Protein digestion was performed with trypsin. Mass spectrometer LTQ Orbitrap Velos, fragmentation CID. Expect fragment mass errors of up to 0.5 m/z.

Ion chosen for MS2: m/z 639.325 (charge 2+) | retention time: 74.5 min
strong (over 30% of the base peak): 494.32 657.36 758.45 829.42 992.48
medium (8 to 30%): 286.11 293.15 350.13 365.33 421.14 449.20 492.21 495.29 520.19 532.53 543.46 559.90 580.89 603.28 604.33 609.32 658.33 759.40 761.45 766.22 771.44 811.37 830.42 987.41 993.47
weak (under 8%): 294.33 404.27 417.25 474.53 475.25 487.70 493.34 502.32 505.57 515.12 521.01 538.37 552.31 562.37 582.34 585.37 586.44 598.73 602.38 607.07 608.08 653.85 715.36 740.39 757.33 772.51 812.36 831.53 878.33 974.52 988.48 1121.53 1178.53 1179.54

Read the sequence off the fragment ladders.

Precursor (2+) at m/z 639.325: neutral mass 1276.635 Da.

y ladder, starting at 19.018 for water plus a proton, read from the C-terminus:
y ion 365.33: +346.31 = possibly C(+57.02) + W
y ion 494.32: +128.99 = E
y ion 657.36: +163.04 = Y
y ion 758.45: +101.09 = T
y ion 829.42: +70.97 = A
y ion 992.48: +163.06 = Y
y ion 1121.53: +129.05 = E
y ion 1178.53: +57.00 = G
From the last y ion up to MH+: 99.11 = V

Series: b; read from: N-terminus; start: a proton (1.007):
b ion 286.11: +285.10 = possibly E + R, or V + W
b ion 449.20: +163.09 = Y
b ion 520.19: +70.99 = A

Result: VGEYATYE{346.31}, incomplete where a mass is shown.

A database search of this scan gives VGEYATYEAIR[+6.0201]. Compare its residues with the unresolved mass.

- AIR[+6.0201]: calculated 346.242, observed 346.31
Peptide mass: 1276.639 Da (calculated).

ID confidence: high, 99%
Ion assignments: y(3) at 365.33 | y(4) at 494.32 | y(5) at 657.36 | y(6) at 758.45 | y(7) at 829.42 | y(8) at 992.48 | y(9) at 1121.53 | y(10) at 1178.53 | b(3) at 286.11 | b(4) at 449.20 | b(5) at 520.19 | y(6)-18 at 740.39 | y(7)-18 at 811.37 | y(8)-18 at 974.52 | y(10)-18(2+) at 580.89 | b(5)-18 at 502.32 | b(6)-18 at 603.28 | a(4) at 421.14 | a(5) at 492.21 | y(4) 13C at 495.29 | y(5) 13C at 658.33 | y(6) 13C at 759.40 | y(7) 13C at 830.42 | y(8) 13C at 993.47